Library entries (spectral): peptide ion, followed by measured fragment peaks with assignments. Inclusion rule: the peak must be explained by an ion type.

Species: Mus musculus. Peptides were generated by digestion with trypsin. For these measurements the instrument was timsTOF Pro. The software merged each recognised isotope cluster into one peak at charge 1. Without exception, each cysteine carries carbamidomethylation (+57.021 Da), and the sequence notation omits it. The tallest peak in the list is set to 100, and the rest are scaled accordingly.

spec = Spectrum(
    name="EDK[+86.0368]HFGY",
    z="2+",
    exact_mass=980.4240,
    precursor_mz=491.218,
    MZ=[441.193, 459.205, 523.226, 578.254, 596.261, 725.324, 743.330, 782.345, 800.354, 981.428],
    intensity=[8, 13, 43, 24, 30, 29, 11, 72, 55, 100],
    assignment=["b3-H2O+", "b3+", "y4+", "b4-H2O+", "b4+", "b5-H2O+", "b5+", "b6-H2O+", "b6+", "p+"]
)
How sure: 90%

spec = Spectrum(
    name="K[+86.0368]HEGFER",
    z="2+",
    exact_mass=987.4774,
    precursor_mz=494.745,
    MZ=[352.198, 481.239, 508.251, 619.284, 637.292, 774.353, 814.370, 988.485],
    intensity=[3, 1, 4, 1, 13, 11, 1, 100],
    assignment=["b2+", "b3+", "y4+", "y5-H2O+", "y5+", "y6+", "b6+", "p+"]
)
How sure: 90%

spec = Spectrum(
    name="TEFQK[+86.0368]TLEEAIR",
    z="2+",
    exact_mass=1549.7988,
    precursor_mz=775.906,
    MZ=[378.168, 488.280, 506.222, 617.322, 651.861, 702.342, 720.355, 730.410, 803.388, 821.402, 831.454, 934.483, 1045.586, 1063.527, 1155.628, 1173.645, 1303.684, 1320.710, 1550.805],
    intensity=[1, 3, 4, 5, 1, 2, 9, 9, 2, 3, 20, 2, 11, 2, 1, 9, 3, 28, 100],
    assignment=["b3+", "y4+", "b4+", "y5+", "y10-H2O++", "b5-H2O+", "b5+", "y6+", "b6-H2O+", "b6+", "y7+", "b7+", "y8+", "b8+", "y9-H2O+", "y9+", "y10-NH3+", "y10+", "p+"]
)
How sure: 90%